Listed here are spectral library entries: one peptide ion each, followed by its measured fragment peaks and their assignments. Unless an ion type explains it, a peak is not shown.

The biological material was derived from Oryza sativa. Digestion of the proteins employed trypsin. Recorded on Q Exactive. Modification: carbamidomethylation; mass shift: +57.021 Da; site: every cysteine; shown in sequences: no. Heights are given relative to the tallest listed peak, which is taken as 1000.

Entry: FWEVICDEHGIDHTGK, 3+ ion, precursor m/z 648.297
```
102.06 81 <imm E>
110.07 200 <imm H>
120.08 1000 <imm F>
129.10 234 <y1-H2O>
159.09 267 <imm W>
201.12 259 <EV-CO internal>
204.13 159 <y2>
229.12 209 <EV internal>
305.18 83 <y3>
306.16 721 <a2>
316.13 69 <WE internal>
334.15 361 <b2>
415.20 43 <WEV internal>
442.24 67 <y4>
634.77 165 <y11++>
691.31 164 <y12++>
727.37 170 <y7>
740.84 197 <y13++>
796.36 228 <y14-H2O++>
805.37 244 <y14++>
864.43 88 <y8>
1268.54 65 <y11>
```
P(correct): 99%

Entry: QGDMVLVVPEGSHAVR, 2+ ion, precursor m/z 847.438
```
101.07 54 <a1>
104.05 25 <imm M>
169.06 18 <b2-NH3>
175.12 73 <y1>
186.09 56 <b2>
231.12 23 <MV internal>
283.10 84 <b3-H2O>
284.09 52 <b3-NH3>
301.11 235 <b3>
304.10 77 <GDM internal>
344.20 17 <MVL internal>
403.17 62 <GDMV internal>
404.16 19 <a4>
414.15 28 <b4-H2O>
415.13 108 <b4-NH3>
426.72 26 <y8++>
432.16 127 <b4>
443.27 16 <MVLV internal>
503.23 54 <a5>
513.21 52 <b5-H2O>
514.20 195 <b5-NH3>
531.22 64 <b5>
579.25 16 <PEGSHA internal>
626.34 83 <y6>
627.27 27 <b6-NH3>
644.31 58 <b6>
715.39 16 <a7>
726.34 15 <b7-NH3>
743.37 45 <b7>
835.40 48 <y8-NH3>
838.43 70 <p-H2O++>
852.43 1000 <y8>
951.50 545 <y9>
1050.57 393 <y10>
1163.65 537 <y11>
1262.72 120 <y12>
```
P(correct): 99%

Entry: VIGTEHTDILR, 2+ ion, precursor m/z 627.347
```
110.07 103 <imm H>
175.12 373 <y1>
185.17 1000 <a2>
213.16 132 <b2>
270.18 71 <b3>
368.71 86 <y6-H2O++>
401.29 106 <y3>
512.26 207 <y9-H2O++>
516.32 80 <y4>
521.27 530 <y9++>
577.81 305 <y10++>
617.36 227 <y5>
618.35 109 <p-H2O++>
754.42 249 <y6>
883.47 77 <y7>
1041.53 625 <y9>
```
P(correct): 99%

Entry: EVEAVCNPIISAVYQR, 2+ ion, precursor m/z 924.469
```
136.08 102 <imm Y>
171.11 122 <AV internal>
175.12 161 <y1>
201.09 361 <EA internal>
201.12 542 <a2>
211.11 180 <b2-H2O>
229.12 367 <b2>
340.15 227 <b3-H2O>
358.16 160 <b3>
411.19 153 <b4-H2O>
429.20 355 <b4>
466.24 99 <y3>
723.38 348 <y6>
836.46 198 <y7>
1046.60 1000 <y9>
1160.63 451 <y10>
1320.67 745 <y11>
```
P(correct): 99%